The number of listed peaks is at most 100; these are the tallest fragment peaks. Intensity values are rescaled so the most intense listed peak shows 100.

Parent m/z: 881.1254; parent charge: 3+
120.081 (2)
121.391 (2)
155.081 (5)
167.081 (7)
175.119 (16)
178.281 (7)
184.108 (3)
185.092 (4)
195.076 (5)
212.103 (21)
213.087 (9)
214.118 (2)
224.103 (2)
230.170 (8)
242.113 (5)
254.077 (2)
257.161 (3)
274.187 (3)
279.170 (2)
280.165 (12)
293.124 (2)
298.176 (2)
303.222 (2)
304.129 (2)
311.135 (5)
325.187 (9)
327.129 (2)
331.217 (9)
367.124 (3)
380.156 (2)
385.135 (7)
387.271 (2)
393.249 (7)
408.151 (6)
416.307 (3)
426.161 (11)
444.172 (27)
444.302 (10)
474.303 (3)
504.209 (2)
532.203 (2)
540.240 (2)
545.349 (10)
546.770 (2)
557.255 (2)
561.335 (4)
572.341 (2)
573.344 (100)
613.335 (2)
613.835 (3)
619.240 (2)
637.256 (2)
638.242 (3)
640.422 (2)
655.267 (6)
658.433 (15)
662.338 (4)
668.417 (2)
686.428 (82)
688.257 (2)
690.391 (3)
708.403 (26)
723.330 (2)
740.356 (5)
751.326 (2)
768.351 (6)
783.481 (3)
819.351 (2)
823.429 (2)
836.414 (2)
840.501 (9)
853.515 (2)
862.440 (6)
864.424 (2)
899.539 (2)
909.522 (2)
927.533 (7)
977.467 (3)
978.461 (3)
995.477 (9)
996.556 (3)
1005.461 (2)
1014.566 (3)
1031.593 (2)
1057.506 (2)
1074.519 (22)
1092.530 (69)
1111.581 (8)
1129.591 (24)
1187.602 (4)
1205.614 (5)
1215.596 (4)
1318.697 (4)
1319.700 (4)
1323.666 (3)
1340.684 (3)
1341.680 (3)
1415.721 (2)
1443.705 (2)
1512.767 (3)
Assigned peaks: 120.081 -> immonium F; 155.081 -> internal PG; 167.081 -> internal PN[-17.0265]-CO; 175.119 -> y1; 185.092 -> internal DP-CO; 195.076 -> internal PN[-17.0265]; 213.087 -> internal DP; 224.103 -> internal PGS-H2O; 230.170 -> tag ion; 242.113 -> internal PGS; 257.161 -> y2-NH3; 274.187 -> y2; 303.222 -> a1; 331.217 -> b1; 385.135 -> internal PDGD; 387.271 -> y3; 416.307 -> a2; 444.172 -> internal PGSSD; 444.302 -> b2; 474.303 -> y4; 532.203 -> internal PDGDF; 545.349 -> a3; 546.770 -> y10^2; 561.335 -> y5; 573.344 -> b3; 619.240 -> internal PDGDFS; 658.433 -> a4; 668.417 -> b4-H2O; 686.428 -> b4; 690.391 -> y6-H2O; 708.403 -> y6; 783.481 -> b5; 823.429 -> y7; 840.501 -> b6; 862.440 -> y8-H2O; 899.539 -> a7; 909.522 -> b7-H2O; 927.533 -> b7; 977.467 -> y9-H2O; 978.461 -> y19^2; 995.477 -> y9; 996.556 -> b8-H2O; 1014.566 -> b8; 1074.519 -> y10-H2O; 1092.530 -> y10; 1111.581 -> b9-H2O; 1129.591 -> b9; 1187.602 -> y11-H2O; 1205.614 -> y11; 1318.697 -> y12; 1319.700 -> y12 isotope; 1323.666 -> b11; 1415.721 -> y13; 1512.767 -> y14
ID: [+229.1629]-TLEIPGSSDPN[-17.0265]IIPDGDFSSLVR (0.75)
Measured neutral mass: 2640.354 Da

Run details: The study's record names Canis lupus familiaris and Angiostrongylus vasorum. Conditions of this sample: material: plasma (citrate); health: healthy; tmt channels: Angiostrongylus vasorum ESP-treated and PBS control, 5 dogs each; extract: post-polymer N-terminal peptides (TAILS). The digestion used trypsin. Which instrument and fragmentation? Orbitrap Fusion Lumos and HCD.